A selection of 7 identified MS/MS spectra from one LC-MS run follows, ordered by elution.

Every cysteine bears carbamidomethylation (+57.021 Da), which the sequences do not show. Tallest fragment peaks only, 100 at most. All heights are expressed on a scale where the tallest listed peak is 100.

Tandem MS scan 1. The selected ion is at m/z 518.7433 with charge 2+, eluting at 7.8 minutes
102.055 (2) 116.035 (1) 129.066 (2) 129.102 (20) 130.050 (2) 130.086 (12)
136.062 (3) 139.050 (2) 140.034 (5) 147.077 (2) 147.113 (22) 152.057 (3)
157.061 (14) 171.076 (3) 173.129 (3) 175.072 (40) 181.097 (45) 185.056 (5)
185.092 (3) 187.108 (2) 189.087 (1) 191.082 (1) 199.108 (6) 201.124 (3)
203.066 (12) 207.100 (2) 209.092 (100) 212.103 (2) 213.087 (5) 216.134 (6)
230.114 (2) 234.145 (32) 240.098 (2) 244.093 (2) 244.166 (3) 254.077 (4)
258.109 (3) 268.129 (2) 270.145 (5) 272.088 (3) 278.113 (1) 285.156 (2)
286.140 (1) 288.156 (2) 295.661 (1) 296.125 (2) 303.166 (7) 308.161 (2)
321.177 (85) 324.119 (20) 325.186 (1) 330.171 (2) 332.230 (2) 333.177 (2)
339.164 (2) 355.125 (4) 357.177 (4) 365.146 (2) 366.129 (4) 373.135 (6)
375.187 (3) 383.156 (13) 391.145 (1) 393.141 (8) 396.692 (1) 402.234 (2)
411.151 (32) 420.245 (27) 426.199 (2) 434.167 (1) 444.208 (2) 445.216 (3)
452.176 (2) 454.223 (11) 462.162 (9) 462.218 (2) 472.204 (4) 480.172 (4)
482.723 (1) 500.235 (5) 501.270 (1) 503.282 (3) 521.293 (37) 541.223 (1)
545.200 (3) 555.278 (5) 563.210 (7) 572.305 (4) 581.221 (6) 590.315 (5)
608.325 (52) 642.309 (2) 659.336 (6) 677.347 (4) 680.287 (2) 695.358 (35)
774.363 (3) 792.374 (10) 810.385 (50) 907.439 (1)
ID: EPDSSTVSSK (high, 99%)
Chemical formula: C41H69N11O20; Bonds covered: 9 of 9; Neutral mass: 1035.472 Da
What each peak is:
- a1, 102.055
- y1-H2O, 129.102
- y1-NH3, 130.086
- internal SS-CO, 147.077
- y1, 147.113
- internal SS-H2O, 157.061
- internal ST-H2O, 171.076
- internal TV-CO, 173.129
- internal SS, 175.072
- internal DS-H2O, 185.056
- internal PD-CO, 185.092
- internal VS, 187.108
- internal ST, 189.087
- a2, 199.108
- internal TV, 201.124
- internal DS, 203.066
- b2-H2O, 209.092
- internal PD, 213.087
- y2-H2O, 216.134
- y2, 234.145
- internal STV-H2O, 270.145
- internal STV, 288.156
- y6-H2O++, 295.661
- y3-H2O, 303.166
- y3, 321.177
- b3-H2O, 324.119
- internal SSTV, 375.187
- internal DSST, 391.145
- y8-H2O++, 396.692
- y4-H2O, 402.234
- b4-H2O, 411.151
- y4, 420.245
- y9-H2O++, 445.216
- y9++, 454.223
- y5-H2O, 503.282
- y5, 521.293
- y6-H2O, 590.315
- y6, 608.325
- y7-H2O, 677.347
- y7, 695.358
- y8-H2O, 792.374
- y8, 810.385
- y9, 907.439

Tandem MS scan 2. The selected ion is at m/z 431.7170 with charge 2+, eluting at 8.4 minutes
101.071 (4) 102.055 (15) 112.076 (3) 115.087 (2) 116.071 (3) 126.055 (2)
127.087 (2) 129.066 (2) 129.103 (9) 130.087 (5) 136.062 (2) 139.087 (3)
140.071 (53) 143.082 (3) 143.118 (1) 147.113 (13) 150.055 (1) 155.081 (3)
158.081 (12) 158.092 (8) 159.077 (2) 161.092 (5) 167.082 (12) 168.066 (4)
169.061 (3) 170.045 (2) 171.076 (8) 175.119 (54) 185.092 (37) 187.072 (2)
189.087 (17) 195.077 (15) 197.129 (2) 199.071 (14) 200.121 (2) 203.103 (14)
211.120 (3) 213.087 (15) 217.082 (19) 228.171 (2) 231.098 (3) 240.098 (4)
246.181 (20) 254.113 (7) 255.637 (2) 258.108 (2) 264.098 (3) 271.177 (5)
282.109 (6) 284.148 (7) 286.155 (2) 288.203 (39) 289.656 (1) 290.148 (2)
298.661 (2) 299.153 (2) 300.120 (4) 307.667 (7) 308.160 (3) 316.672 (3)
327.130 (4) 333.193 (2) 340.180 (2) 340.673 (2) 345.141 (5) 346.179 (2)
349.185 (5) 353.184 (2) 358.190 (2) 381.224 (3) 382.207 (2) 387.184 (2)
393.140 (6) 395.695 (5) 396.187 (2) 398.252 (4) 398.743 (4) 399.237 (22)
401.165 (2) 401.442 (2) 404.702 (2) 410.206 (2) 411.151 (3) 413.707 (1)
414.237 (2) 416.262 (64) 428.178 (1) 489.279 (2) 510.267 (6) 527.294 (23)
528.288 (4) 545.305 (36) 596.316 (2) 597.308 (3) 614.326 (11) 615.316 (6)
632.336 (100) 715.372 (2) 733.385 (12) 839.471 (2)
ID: ETSEQLR (high, 99%)
Chemical formula: C34H59N11O15; Bonds covered: 6 of 6; Neutral mass: 861.419 Da
What each peak is:
- Imm-Q, 101.071
- a1, 102.055
- y1-NH3, 158.092
- internal TS-CO, 161.092
- internal TS-H2O, 171.076
- y1, 175.119
- internal TS, 189.087
- internal SE-H2O, 199.071
- a2, 203.103
- b2-H2O, 213.087
- internal SE, 217.082
- b2, 231.098
- internal EQ-H2O, 240.098
- internal EQ, 258.108
- y2-NH3, 271.177
- y2, 288.203
- b3-H2O, 300.120
- y5-H2O++, 307.667
- y5-NH3++, 308.160
- y5++, 316.672
- internal SEQ-H2O, 327.130
- internal SEQ, 345.141
- y6-H2O++, 358.190
- y3-H2O, 398.252
- y3-NH3, 399.237
- y3, 416.262
- y4-H2O, 527.294
- y4, 545.305
- y5-H2O, 614.326
- y5-NH3, 615.316
- y5, 632.336
- y6-H2O, 715.372
- y6, 733.385

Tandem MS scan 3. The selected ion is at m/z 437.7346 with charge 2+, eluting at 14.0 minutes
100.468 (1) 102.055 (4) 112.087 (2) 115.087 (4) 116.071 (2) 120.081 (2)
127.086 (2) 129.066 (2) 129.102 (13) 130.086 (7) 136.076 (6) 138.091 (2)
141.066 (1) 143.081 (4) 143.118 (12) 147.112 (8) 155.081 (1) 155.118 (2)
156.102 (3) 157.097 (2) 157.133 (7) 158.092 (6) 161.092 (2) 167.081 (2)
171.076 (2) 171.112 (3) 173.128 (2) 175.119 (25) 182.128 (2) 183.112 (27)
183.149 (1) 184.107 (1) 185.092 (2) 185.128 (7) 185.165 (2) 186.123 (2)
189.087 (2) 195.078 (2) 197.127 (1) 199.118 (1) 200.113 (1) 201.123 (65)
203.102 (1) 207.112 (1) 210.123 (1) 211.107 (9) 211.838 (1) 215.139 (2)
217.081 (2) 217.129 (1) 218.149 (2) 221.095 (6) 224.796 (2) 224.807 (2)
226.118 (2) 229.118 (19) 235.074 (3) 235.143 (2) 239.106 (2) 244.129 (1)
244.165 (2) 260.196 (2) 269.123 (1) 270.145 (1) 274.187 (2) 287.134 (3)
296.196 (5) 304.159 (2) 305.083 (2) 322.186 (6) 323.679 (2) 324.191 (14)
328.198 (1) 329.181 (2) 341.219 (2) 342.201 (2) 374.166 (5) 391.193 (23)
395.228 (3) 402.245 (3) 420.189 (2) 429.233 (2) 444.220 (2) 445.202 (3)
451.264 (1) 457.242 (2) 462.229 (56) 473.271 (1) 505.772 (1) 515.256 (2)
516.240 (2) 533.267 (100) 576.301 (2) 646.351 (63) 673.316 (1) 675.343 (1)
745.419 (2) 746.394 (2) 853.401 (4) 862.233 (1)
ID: EVIAASER (high, 99%)
Chemical formula: C36H63N11O14; Bonds covered: 7 of 7; Neutral mass: 873.455 Da
What each peak is:
- a1, 102.055
- Imm-R-NH3, 112.087
- internal AA-CO, 115.087
- internal AA, 143.081
- internal IA-CO, 157.133
- y1-NH3, 158.092
- y1, 175.119
- internal IA, 185.128
- internal SE-CO, 189.087
- a2, 201.123
- b2-H2O, 211.107
- internal SE, 217.081
- b2, 229.118
- y2-NH3, 287.134
- y2, 304.159
- y6++, 323.679
- b3-H2O, 324.191
- b3, 342.201
- y3-NH3, 374.166
- y3, 391.193
- b4-H2O, 395.228
- y4-H2O, 444.220
- y4-NH3, 445.202
- y4, 462.229
- y5-H2O, 515.256
- y5-NH3, 516.240
- y5, 533.267
- y6, 646.351
- y7, 745.419

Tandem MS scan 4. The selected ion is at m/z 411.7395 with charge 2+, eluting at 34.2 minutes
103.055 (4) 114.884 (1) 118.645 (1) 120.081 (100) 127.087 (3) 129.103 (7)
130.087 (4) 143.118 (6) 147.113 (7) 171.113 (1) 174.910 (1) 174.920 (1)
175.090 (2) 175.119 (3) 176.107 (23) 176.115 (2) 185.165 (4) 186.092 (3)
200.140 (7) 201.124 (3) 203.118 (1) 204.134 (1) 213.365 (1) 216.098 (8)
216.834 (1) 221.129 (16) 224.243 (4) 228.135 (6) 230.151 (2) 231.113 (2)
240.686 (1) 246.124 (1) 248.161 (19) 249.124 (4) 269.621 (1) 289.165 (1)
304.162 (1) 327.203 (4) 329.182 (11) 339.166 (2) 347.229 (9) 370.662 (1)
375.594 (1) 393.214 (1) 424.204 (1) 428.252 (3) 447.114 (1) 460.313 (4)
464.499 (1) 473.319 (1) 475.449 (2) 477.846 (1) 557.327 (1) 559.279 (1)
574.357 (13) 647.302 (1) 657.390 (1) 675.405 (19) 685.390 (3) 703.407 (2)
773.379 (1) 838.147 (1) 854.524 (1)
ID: FTNLVTK (high, 99%)
Chemical formula: C38H63N9O11; Bonds covered: 6 of 6; Neutral mass: 821.464 Da
What each peak is:
- Imm-F, 120.081
- y1-H2O, 129.103
- y1-NH3, 130.087
- y1, 147.113
- internal NL-CO, 200.140
- internal VT, 201.124
- internal TN, 216.098
- a2, 221.129
- internal NL, 228.135
- y2-H2O, 230.151
- b2-H2O, 231.113
- y2, 248.161
- b2, 249.124
- internal NLV, 327.203
- internal TNL, 329.182
- y3, 347.229
- internal TNLV, 428.252
- y4, 460.313
- y5-NH3, 557.327
- y5, 574.357
- y6-H2O, 657.390
- y6, 675.405

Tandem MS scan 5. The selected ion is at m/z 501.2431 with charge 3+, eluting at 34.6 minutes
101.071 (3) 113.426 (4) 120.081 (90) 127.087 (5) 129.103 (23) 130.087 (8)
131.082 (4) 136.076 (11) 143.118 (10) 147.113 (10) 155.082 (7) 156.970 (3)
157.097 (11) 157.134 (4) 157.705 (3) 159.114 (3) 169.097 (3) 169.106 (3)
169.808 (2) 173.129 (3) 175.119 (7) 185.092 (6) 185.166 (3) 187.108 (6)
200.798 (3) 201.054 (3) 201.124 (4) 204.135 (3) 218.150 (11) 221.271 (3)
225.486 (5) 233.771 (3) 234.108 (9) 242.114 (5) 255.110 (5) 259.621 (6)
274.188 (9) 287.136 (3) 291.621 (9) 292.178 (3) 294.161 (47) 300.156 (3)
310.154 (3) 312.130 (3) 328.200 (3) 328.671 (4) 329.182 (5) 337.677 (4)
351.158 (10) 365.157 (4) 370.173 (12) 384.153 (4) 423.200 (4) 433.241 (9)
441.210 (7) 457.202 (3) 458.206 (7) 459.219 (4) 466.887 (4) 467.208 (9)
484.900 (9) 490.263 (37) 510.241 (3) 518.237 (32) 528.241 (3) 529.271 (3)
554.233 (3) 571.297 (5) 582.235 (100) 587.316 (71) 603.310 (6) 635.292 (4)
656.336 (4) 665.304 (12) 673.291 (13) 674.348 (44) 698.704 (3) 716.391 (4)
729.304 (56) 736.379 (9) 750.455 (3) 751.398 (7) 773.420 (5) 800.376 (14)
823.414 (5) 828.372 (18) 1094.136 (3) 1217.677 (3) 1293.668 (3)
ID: RYM(+15.99)DFVSPGSQAK (high, 99%)
Chemical formula: C65H100N18O21S; Bonds covered: 9 of 12; Neutral mass: 1500.707 Da
What each peak is:
- Imm-Q, 101.071
- Imm-F, 120.081
- internal PG-CO, 127.087
- y1-H2O, 129.103
- y1-NH3, 130.087
- Imm-Y, 136.076
- y1, 147.113
- internal PG, 155.082
- internal SP-CO, 157.097
- internal VS-CO, 159.114
- internal VS-H2O, 169.097
- internal SP, 185.092
- internal VS, 187.108
- y2-NH3, 201.124
- y2, 218.150
- b3++, 234.108
- internal SPG, 242.114
- internal SQA, 287.136
- b4++, 291.621
- a2, 292.178
- y6++, 294.161
- y3-H2O, 328.200
- y7-H2O++, 328.671
- y3-NH3, 329.182
- y7++, 337.677
- b5++, 365.157
- internal PGSQ, 370.173
- y4, 433.241
- internal PGSQA, 441.210
- b7++, 458.206
- b3, 467.208
- y5, 490.263
- b4-CH4SO, 518.237
- b4, 582.235
- y6, 587.316
- y7-H2O, 656.336
- b5-CH4SO, 665.304
- y7, 674.348
- b5, 729.304
- y8, 773.420
- a6, 800.376
- b6, 828.372

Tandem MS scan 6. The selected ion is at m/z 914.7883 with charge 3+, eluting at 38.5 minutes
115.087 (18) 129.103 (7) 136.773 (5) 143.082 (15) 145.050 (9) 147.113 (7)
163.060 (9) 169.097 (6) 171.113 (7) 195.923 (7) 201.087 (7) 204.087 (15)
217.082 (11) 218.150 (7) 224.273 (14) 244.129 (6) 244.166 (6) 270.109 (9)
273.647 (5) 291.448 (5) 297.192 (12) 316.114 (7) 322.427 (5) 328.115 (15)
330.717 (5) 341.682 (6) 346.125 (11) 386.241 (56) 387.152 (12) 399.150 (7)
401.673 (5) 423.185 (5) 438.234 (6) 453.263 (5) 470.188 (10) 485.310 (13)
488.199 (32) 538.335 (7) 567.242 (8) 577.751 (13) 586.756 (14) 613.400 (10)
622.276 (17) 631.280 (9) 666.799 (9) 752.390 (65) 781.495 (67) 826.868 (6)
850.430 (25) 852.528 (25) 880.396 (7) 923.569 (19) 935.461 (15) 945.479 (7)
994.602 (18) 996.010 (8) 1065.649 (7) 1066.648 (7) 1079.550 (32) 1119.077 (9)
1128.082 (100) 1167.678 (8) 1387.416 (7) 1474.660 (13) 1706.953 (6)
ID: AAEDTPPATASSDSSSTTAAAAPAKVPAAK (fairly high, 90%)
Chemical formula: C114H188N32O46; Bonds covered: 14 of 29; Neutral mass: 2741.343 Da
What each peak is:
- a2, 115.087
- y1-H2O, 129.103
- b2, 143.082
- y1, 147.113
- internal PA, 169.097
- internal AE, 201.087
- internal DT, 217.082
- y2, 218.150
- a3, 244.129
- internal PAK, 297.192
- internal AED, 316.114
- internal EDT-H2O, 328.115
- internal EDT, 346.125
- y4, 386.241
- b4, 387.152
- internal PPATA, 438.234
- b5-H2O, 470.188
- y5, 485.310
- b5, 488.199
- b6-H2O, 567.242
- y6, 613.400
- y8, 781.495
- y9, 852.528
- y10, 923.569
- y11, 994.602
- y12, 1065.649
- y12 isotope, 1066.648
- y24++, 1079.550
- y25-H2O++, 1119.077
- y25++, 1128.082

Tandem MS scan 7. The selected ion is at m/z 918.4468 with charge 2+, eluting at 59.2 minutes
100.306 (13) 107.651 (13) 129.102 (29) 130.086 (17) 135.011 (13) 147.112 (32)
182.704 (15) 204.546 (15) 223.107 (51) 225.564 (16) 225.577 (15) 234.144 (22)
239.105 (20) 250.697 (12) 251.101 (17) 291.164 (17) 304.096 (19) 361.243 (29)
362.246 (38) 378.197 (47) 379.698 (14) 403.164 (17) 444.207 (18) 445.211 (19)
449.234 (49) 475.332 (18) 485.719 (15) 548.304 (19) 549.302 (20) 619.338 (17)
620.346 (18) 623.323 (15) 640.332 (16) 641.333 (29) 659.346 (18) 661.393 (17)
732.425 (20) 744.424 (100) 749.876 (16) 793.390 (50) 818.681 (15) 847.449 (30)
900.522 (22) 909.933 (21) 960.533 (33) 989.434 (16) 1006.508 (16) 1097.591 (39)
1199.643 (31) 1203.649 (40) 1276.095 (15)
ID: SYSGNETHLDLAVASGSK (high, 99%)
Chemical formula: C77H122N22O30; Bonds covered: 13 of 17; Neutral mass: 1834.879 Da
What each peak is:
- y1-H2O, 129.102
- y1-NH3, 130.086
- y1, 147.112
- a2, 223.107
- y2, 234.144
- b2, 251.101
- y3, 291.164
- y4, 378.197
- y5, 449.234
- y6, 548.304
- y11++, 549.302
- y7, 619.338
- y8, 732.425
- y15++, 749.876
- y16++, 793.390
- y9, 847.449
- precursor-NH3++, 909.933
- y10, 960.533
- b9, 989.434
- y11, 1097.591

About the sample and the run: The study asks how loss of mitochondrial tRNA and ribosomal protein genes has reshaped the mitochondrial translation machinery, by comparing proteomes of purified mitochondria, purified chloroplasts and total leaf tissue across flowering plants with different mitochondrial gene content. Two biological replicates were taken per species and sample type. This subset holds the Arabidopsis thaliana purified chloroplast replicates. Proteolytic enzyme: trypsin. Acquired on Q Exactive HF with HCD.